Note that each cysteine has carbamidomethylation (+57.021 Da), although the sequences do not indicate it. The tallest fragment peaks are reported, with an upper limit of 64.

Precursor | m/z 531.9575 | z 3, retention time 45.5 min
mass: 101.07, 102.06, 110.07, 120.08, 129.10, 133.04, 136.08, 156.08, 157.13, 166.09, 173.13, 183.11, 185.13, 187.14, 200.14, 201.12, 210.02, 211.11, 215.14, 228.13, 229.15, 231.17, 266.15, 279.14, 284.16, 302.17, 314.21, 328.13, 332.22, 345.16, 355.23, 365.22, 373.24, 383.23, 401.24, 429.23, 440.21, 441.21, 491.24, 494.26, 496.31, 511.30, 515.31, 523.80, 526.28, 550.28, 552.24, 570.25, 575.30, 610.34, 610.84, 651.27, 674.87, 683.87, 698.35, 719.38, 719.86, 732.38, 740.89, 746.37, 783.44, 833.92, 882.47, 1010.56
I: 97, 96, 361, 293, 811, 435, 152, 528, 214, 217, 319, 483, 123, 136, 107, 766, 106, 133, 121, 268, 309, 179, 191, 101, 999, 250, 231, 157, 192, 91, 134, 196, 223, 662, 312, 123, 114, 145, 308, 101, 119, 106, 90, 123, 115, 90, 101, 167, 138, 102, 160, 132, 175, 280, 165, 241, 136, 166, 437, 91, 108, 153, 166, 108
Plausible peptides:
1) LNEQVKAIKELGDH (0.99)
Chemical formula: C69H116N20O23
Monoisotopic mass: 1592.8522 Da
Mass error: -1.0 ppm
Explained intensity: 29%
Bonds covered: 10 of 13
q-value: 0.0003
Explained peaks:
* 101.07 = Q immonium
* 102.06 = E immonium
* 110.07 = H immonium
* 156.08 = y1
* 200.14 = a2
* 211.11 = b2-NH3
* 228.13 = b2
* 328.13 = y3
* 441.21 = y4
* 494.26 = y13+++
* 526.28 = precursor-NH3+++
* 552.24 = y5-H2O
* 570.25 = y5
* 610.34 = y11-H2O++
* 610.84 = y11-NH3++
* 674.87 = y12-H2O++
* 683.87 = y12++
* 698.35 = y6
* 732.38 = y13-NH3++
* 740.89 = y13++
* 783.44 = b7
* 882.47 = y8
* 1010.56 = y9

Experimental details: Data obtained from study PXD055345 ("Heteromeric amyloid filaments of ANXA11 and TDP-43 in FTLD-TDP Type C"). Sampled organism(s): Homo sapiens. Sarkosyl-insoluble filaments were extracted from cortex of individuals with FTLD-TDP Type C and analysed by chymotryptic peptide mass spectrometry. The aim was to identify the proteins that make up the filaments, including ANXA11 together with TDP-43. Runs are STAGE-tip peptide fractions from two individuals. Conditions of this sample: material: prefrontal cortex, sarkosyl-insoluble filament extract; clinical group: FTLD-TDP type C; extract: sarkosyl-insoluble, chymotrypsin digest; fraction: 3. Proteins were proteolysed with chymotrypsin. Spectra were recorded on Q Exactive Plus using HCD fragmentation.